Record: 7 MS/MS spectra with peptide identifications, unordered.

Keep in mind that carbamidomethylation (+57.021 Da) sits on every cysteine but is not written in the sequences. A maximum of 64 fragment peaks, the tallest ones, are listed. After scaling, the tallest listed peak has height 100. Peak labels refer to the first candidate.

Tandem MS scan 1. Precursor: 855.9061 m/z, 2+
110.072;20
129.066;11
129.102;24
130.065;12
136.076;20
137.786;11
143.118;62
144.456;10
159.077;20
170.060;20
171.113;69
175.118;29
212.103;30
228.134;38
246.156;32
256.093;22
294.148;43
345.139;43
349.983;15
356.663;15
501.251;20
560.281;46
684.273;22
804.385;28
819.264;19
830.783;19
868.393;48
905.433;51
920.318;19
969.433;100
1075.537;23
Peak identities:
294.148  y2 +M[+15.9949]K
684.273  y5 +QM[+15.9949]D
868.393  y7 +AL
969.433  y8 +T
171.113  b2 +VA
228.134  b3 +G
129.102  y1-18
143.118  a2
129.066  internal AG
159.077  internal GT
345.139  internal TDQ
Candidate: VAGTDQGITALQM[+15.9949]DM[+15.9949]K, 90%

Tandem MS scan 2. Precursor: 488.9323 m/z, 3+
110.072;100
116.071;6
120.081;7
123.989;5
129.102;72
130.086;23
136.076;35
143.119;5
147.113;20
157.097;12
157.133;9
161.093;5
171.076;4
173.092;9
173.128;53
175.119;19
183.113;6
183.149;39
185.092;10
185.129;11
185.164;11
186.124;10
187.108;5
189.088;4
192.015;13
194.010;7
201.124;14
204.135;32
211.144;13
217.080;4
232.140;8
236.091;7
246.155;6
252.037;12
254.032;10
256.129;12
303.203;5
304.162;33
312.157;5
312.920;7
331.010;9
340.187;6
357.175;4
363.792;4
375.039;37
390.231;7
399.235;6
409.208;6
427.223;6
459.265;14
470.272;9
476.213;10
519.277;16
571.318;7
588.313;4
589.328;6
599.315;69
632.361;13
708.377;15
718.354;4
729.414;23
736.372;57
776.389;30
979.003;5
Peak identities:
147.113  y1 +K
204.135  y2 +G
303.203  y3 +V
390.231  y4 +S
519.277  y5 +E
632.361  y6 +I
729.414  y7 +P
399.235  b3 +RLE
470.272  b4 +A
599.315  b5 +E
736.372  b6 +H
129.102  y1-18
130.086  y1-17
186.124  y2-18
187.108  y2-17
571.318  a5
708.377  a6
340.187  internal PIE
110.072  immonium H
Candidate: RLEAEHPIESVGK, 99%

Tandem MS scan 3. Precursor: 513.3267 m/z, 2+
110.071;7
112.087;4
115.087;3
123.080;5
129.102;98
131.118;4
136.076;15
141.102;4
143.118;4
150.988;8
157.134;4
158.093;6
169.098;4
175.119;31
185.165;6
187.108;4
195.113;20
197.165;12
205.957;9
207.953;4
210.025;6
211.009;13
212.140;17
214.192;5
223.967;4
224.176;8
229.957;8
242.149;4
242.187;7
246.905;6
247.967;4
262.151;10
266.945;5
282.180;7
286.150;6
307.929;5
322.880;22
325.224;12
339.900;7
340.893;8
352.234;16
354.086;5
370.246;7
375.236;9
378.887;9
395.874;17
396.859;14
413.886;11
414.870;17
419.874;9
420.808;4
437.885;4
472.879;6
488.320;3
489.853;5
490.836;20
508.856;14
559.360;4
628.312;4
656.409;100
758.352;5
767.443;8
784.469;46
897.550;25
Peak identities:
175.119  y1 +R
262.151  y2 +S
375.236  y3 +I
488.320  y4 +L
559.360  y5 +A
656.409  y6 +P
784.469  y7 +Q
897.550  y8 +I
242.187  b2 +KI
370.246  b3 +Q
158.093  y1-17
767.443  y7-17
224.176  b2-18
352.234  b3-18
214.192  a2
282.180  internal PAL
112.087  immonium R-17
Candidate: KIQPALISR, 99%

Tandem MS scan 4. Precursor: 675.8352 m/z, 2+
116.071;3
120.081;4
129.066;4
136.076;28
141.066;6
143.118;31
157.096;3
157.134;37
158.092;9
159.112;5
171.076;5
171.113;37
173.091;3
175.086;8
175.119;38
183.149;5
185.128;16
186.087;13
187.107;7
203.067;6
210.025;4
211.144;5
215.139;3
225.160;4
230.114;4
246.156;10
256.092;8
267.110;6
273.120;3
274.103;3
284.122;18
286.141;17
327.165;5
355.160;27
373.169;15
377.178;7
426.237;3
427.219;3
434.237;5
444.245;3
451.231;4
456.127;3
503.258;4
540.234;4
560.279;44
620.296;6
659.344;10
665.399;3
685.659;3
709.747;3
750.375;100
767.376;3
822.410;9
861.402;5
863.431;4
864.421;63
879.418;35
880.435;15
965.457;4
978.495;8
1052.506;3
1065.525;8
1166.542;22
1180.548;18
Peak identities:
175.119  y1 +R
377.178  y3 +SD
540.234  y4 +Y
750.375  y6 +PL
879.418  y7 +E
978.495  y8 +V
1065.525  y9 +S
1180.548  y10 +D
171.113  b2 +VA
286.141  b3 +D
373.169  b4 +S
158.092  y1-17
273.120  y2-17
861.402  y7-18
355.160  b4-18
143.118  a2
159.112  internal SV-28
183.149  internal PL-28
187.107  internal SV
203.067  internal DS
211.144  internal PL
256.092  internal ADS-18
274.103  internal ADS
136.076  immonium Y
Candidate: VADSVEPLYSDR, 90%

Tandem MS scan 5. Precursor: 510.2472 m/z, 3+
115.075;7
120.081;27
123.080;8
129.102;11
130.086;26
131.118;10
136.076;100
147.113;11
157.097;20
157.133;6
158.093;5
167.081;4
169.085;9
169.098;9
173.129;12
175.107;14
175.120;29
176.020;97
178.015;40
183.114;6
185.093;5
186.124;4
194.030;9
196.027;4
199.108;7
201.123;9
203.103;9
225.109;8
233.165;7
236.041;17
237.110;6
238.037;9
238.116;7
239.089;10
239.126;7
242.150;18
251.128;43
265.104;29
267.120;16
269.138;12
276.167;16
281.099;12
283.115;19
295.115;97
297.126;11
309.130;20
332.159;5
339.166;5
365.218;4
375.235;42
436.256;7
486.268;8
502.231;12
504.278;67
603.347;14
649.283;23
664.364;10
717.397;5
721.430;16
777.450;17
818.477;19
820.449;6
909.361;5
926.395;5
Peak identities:
175.120  y1 +R
276.167  y2 +T
375.235  y3 +V
504.278  y4 +E
603.347  y5 +V
199.108  b2 +TP
649.283  b6
926.395  b8 +YN
158.093  y1-17
486.268  y4-18
339.166  b4-18
502.231  b5-18
909.361  b8-17
242.150  a3
136.076  immonium Y
Candidate: TPASYEYNVEVTR, 99%

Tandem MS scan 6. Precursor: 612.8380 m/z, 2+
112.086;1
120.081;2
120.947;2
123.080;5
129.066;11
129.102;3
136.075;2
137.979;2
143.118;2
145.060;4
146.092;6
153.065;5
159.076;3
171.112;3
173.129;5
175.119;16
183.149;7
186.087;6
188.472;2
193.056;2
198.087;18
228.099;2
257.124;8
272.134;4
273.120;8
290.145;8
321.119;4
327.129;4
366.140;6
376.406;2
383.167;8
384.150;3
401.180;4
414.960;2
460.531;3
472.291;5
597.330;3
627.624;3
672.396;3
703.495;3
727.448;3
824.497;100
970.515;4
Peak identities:
175.119  y1 +R
727.448  y7
824.497  y8 +P
145.060  b2 +GS
273.120  b4 +AG
401.180  b5 +Q
597.330  y6-17
198.087  b3-18
383.167  b5-18
384.150  b5-17
129.066  internal AG
159.076  internal SA
186.087  internal GQ
257.124  internal AGQ
112.086  immonium R-17
Candidate: GSAGQPIPGTAIR, 90%

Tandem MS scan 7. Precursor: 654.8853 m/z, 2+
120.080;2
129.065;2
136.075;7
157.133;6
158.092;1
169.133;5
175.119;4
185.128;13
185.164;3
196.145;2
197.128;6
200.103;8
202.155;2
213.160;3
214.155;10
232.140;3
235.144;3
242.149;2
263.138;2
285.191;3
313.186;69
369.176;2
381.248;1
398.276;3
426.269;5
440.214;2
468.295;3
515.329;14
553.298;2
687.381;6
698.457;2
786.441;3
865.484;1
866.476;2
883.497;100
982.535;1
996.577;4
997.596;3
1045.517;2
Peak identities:
175.119  y1 +R
232.140  y2 +G
515.329  y5 +ALV
687.381  y7 +GD
786.441  y8 +V
883.497  y9 +P
996.577  y10 +I
185.128  b2 +IA
313.186  b3 +Q
426.269  b4 +I
865.484  b9
158.092  y1-17
866.476  y9-17
157.133  a2
285.191  a3
398.276  a4
169.133  internal PV-28
185.164  internal LV-28
197.128  internal PV
200.103  internal AQ
213.160  internal LV
214.155  internal QI-28
242.149  internal QI
369.176  internal PVGD
440.214  internal PVGDA
553.298  internal PVGDAL
Candidate: IAQIPVGDALVGR, 99%

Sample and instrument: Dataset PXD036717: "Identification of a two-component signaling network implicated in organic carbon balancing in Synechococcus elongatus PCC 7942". Sample organism: Synechococcus elongatus PCC 7942 = FACHB-805. Protease: trypsin. The data come from Q Exactive. Processing: isotope clusters collapsed and converted to charge 1; other peaks left as measured.